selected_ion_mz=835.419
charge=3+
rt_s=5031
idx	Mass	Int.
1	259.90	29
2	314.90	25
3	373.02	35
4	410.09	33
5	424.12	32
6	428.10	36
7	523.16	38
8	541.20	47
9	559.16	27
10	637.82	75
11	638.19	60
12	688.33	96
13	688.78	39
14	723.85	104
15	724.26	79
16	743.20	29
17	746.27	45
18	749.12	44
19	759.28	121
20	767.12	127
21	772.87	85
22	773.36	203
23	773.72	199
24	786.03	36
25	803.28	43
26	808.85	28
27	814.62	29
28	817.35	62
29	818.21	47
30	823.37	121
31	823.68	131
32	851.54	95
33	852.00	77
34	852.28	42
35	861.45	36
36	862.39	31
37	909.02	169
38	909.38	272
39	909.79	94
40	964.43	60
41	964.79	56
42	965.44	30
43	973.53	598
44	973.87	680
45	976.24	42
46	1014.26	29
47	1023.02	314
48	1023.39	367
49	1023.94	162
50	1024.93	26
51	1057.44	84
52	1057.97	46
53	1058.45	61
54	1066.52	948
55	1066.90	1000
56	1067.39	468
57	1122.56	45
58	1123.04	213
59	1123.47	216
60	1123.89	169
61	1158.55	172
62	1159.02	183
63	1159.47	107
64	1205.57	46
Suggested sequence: STALSVEDGVVATYIHN[Deamidated]AVSDGLGK
Confidence in the match: very likely
Modified residues: deamidation on N17 | Molecular formula: C108H174N28O40 | Monoisotopic mass: 2503.2442 Da | Intensity explained: 40% | Neutral mass: 2503.235 Da | Residues whose order the peaks leave open: S1-T2, A12-T13, Y14-H16, A18-K25
Peak annotations:
637.82,y12^2
688.33,b7 or y13^2
723.85,y14^2
746.27,y8
772.87,y23^3
773.36,y15^2
803.28,b8
823.37,y16^2
851.54,y17^2
861.45,y9
909.38,y18^2
973.87,y19^2
1023.39,y20^2
1066.90,y21^2
1123.47,y22^2
1159.02,y23^2

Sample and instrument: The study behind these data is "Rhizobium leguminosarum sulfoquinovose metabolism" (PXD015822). The sample derives from Rhizobium cf. leguminosarum. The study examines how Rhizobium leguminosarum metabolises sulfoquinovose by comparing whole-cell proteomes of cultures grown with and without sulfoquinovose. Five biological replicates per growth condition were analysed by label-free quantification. Recorded for this sample: material: whole cell lysate; treatment: sulfoquinovose. The sample was digested using trypsin. Fragment spectra were generated by CID and measured on LTQ Orbitrap Elite. MS2 resolution: low (0.5 m/z tolerance).